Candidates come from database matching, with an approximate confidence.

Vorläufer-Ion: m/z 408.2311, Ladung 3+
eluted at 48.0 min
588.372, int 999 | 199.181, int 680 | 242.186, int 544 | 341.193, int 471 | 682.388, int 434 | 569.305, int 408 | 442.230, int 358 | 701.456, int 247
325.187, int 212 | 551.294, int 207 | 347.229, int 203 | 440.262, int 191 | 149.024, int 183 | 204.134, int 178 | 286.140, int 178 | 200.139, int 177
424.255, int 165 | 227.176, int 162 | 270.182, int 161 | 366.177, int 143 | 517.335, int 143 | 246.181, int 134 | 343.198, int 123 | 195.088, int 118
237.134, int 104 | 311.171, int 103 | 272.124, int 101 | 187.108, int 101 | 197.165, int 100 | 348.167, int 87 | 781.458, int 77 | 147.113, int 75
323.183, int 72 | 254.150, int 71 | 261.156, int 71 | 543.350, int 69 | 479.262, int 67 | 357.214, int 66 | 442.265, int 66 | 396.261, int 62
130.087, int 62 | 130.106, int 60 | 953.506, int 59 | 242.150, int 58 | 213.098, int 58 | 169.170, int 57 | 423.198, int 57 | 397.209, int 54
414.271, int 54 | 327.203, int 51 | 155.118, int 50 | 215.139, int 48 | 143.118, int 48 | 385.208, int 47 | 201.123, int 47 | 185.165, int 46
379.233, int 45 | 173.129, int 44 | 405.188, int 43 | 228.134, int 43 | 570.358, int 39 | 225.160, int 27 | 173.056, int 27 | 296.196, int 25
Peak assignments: 147.113 -> y1; 204.134 -> y2; 341.193 -> y3; 440.262 -> y4; 569.305 -> y5; 682.388 -> y6; 781.458 -> y7; 953.506 -> y9; 270.182 -> b2; 327.203 -> b3; 442.230 -> b4; 130.087 -> y1-NH3; 187.108 -> y2-NH3; 323.183 -> y3-H2O; 551.294 -> y5-H2O; 242.186 -> a2; 272.124 -> internal GDV; 286.140 -> internal LGD; 348.167 -> internal EVH-H2O; 366.177 -> internal EVH; 385.208 -> internal LGDV; 423.198 -> internal EVHG; 479.262 -> internal IEVH
Rank 1: (cam)-VLGDVIEVHGK [leaning, 75%]
Observed mass: 1221.671 Da

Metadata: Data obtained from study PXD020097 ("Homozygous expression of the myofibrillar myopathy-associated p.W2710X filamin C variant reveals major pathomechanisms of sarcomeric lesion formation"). The sample was taken from Mus musculus. Protease for the digest: trypsin. Which instrument? Q Exactive.